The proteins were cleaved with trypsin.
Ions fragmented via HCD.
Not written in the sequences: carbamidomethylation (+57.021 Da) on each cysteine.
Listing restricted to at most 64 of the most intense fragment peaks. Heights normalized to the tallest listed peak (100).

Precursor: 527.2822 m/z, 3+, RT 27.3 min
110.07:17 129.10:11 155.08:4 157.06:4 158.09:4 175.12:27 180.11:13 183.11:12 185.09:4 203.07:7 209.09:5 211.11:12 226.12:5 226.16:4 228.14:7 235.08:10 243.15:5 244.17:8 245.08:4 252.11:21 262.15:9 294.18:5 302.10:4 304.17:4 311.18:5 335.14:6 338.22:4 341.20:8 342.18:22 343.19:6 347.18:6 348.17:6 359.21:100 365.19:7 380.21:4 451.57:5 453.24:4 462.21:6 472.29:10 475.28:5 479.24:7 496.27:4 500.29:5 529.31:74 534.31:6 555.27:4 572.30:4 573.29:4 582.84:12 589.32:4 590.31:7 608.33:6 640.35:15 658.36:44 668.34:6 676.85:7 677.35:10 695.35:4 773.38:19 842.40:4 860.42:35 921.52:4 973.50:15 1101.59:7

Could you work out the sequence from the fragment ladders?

The precursor at m/z 527.2822 with charge 3+ has a neutral mass of 1578.825 Da.

The y series is read from the C-terminus and starts from water plus a proton (19.018):
y1 175.12: +156.10 = R
y2 262.15: +87.03 = S
y3 359.21: +97.06 = P
y4 472.29: +113.08 = L/I
y5 529.31: +57.02 = G
y6 658.36: +129.05 = E
y7 773.38: +115.02 = D
y8 860.42: +87.04 = S
y9 973.50: +113.08 = L/I
y10 1101.59: +128.09 = K
Whole peptide (MH+) minus the last y ion: 478.24 = a gap, not read here

The b ladder begins at 1.007 (a proton) and is read from the N-terminus:
b2 228.14: +227.13 = possibly A + R, or L/I + N, or Q + V (order not shown)
b3 365.19: +137.05 = H
b4 479.24: +114.05 = N

So far the sequence reads [227.13]HNKLSDEGLPSR, with masses in place of the unread parts. L stands for leucine or isoleucine, which have the same mass.

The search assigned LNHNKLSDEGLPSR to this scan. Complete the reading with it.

227.13 Da is LN, whose residues add up to 227.127.
Peptide mass: 1578.811 Da (calculated).

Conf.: 99%
Peak identities: 175.12: y1, 262.15: y2, 359.21: y3, 180.11: y3++, 472.29: y4, 529.31: y5, 658.36: y6, 773.38: y7, 860.42: y8, 973.50: y9, 1101.59: y10, 608.33: y11++, 676.85: y12++, 451.57: y12+++, 228.14: b2, 365.19: b3, 479.24: b4, 304.17: b5++, 158.09: y1-NH3, 341.20: y3-H2O, 342.18: y3-NH3, 640.35: y6-H2O, 842.40: y8-H2O, 668.34: y12-NH3++, 211.11: b2-NH3, 347.18: b3-H2O, 348.17: b3-NH3, 589.32: b5-H2O, 590.31: b5-NH3, 185.09: internal PS, 203.07: internal SD, 243.15: internal NK, 245.08: internal DE, 252.11: internal NH, 302.10: internal DEG, 380.21: internal HNK, 110.07: immonium H, 677.35: y12++ M+1